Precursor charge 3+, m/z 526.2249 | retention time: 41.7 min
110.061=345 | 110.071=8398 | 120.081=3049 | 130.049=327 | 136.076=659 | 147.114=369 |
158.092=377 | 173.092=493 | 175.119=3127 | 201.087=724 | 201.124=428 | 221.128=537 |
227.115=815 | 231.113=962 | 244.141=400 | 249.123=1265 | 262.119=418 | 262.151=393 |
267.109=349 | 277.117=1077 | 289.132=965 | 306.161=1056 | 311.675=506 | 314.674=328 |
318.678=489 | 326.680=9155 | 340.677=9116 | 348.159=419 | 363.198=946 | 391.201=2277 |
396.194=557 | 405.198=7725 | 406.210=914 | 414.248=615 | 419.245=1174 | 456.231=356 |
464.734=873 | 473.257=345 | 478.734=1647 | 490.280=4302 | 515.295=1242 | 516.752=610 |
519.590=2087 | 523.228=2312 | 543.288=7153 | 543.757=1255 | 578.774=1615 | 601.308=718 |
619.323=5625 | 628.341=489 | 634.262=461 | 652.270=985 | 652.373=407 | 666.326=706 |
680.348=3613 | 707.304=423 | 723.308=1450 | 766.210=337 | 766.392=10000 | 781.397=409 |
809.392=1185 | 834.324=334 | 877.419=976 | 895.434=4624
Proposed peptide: FTFEEAEAEC[Carbamidomethyl]TSR
Assignment confidence: 99%
Not ruled out: n/a
Mods: carbamidomethylation on C10 | Formula: C66H97N17O26S | Theoretical neutral mass: 1575.6511 Da | Mass error: +1.1 ppm | Intensity explained: 15% | Bonds covered: 8 of 12 | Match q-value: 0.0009 | Protein match: Versican core protein (Vcan, Q62059) | Position in protein: 261-273 | Protein's organism: Mus musculus | Order not shown by the fragments: F1-T2, E4-E7
Peak annotations:
y1 175.119
F immonium 120.081
y4 523.228
y6 723.308
b2 249.123
y5 652.270
b2-H2O 231.113
y3 363.198
b3 396.194
a2 221.128
y5-H2O 634.262
b6-H2O 707.304
y4++ 262.119
y2-H2O 244.141
y2 262.151
y1-NH3 158.092
Likely interfering peptide: SRLGEHEFEALMR [z=3] - y2 306.161, b4 414.248, y3 419.245, y4 490.280, b5 543.288, y5 619.323, b6 680.348, y6 766.392, b7 809.392, y7 895.434

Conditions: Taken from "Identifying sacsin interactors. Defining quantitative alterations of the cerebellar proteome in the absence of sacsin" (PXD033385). Organisms in this study: Homo sapiens and Mus musculus. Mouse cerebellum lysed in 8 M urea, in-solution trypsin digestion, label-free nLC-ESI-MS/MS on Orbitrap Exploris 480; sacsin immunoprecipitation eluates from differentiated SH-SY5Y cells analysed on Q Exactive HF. Conditions of this sample: strain: C57BL/6; material: cerebellum; genotype: Sacs knockout; extract: whole tissue lysate (8 M urea); method: Orbitrap Exploris 480. Protease: trypsin. These are HCD spectra.